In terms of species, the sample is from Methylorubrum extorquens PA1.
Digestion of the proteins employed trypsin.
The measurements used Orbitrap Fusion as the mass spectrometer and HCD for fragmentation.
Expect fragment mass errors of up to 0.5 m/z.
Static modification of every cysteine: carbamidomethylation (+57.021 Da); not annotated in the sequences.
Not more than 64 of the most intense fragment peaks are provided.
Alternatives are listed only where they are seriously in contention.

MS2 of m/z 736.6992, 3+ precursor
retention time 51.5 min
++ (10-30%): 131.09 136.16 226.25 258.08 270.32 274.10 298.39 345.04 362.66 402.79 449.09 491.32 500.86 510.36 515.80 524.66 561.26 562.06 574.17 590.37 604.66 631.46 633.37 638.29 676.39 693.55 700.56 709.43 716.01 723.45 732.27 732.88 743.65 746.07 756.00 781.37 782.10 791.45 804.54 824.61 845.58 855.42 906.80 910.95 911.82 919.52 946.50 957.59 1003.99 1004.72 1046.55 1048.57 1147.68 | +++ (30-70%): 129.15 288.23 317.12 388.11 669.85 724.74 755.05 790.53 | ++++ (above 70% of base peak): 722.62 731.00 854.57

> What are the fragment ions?
b(1) (131.09); imm(Y) (136.16); y(2) (288.23); b(3) (317.12); b(4) (388.11); y(7)++ (402.79); y(5) (561.26); y(18)+++ (669.85); y(6) (676.39); precursor-H2O+++ (731.00); y(13)-H2O++ (746.07); y(13)++ (755.05); y(14)++ (790.53); y(7) (804.54); b(15)++ (824.61); y(15)-H2O++ (845.58); y(15)++ (854.57); y(16)++ (910.95); y(8) (919.52); y(17)++ (946.50); y(18)++ (1003.99); y(9) (1048.57); y(10) (1147.68)

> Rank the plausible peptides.
[+43.0058]-SADALKAPTYVEDKDSGELR (85%) / something unlisted (15%)

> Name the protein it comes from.
Large ribosomal subunit protein bL32 (rpmF, A9W7T2), residues 18 to 37.

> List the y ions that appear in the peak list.
y2, y5, y6, y7, y8, y9, y10, y13, y14, y15, y16, y17 and y18.